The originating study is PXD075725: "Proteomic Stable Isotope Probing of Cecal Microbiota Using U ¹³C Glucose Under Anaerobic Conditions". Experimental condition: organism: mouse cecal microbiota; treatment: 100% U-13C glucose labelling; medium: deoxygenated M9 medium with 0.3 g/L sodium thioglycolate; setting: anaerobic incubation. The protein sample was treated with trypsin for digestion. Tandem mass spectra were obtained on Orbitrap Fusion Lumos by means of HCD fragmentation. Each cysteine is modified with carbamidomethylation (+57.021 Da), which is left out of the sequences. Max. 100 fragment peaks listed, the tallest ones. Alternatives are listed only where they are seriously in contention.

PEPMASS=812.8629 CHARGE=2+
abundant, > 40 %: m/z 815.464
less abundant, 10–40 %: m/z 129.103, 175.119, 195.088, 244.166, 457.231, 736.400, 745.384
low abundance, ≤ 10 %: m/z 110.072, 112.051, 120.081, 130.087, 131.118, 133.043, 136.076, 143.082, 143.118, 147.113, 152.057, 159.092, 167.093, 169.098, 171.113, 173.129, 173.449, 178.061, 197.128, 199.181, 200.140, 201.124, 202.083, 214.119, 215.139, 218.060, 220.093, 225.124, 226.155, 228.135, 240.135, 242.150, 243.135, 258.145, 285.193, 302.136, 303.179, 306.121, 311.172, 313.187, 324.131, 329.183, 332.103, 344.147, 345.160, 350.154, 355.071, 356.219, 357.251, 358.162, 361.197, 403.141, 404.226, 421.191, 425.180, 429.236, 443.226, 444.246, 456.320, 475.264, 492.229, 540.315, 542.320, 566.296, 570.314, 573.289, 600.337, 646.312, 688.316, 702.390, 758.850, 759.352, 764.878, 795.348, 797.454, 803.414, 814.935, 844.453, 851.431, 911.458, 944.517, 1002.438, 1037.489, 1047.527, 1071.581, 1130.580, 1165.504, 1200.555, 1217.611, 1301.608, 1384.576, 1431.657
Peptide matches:
1. GHETYGEDPYLTSR (0.99)
Modified residues: none | Molecular formula: C70H101N19O26 | Theoretical neutral mass: 1623.7165 Da | Precursor mass error: -3.2 ppm | Bonds covered: 7 of 13 | Neutral mass: 1623.711 Da
Fragment ions: 110.072 immonium H, 136.076 immonium Y, 167.093 a2, 175.119 y1, 195.088 b2, 306.121 b3-H2O, 324.131 b3, 425.180 b4, 736.400 y6, 851.431 y7, 1037.489 y9, 1200.555 y10, 1301.608 y11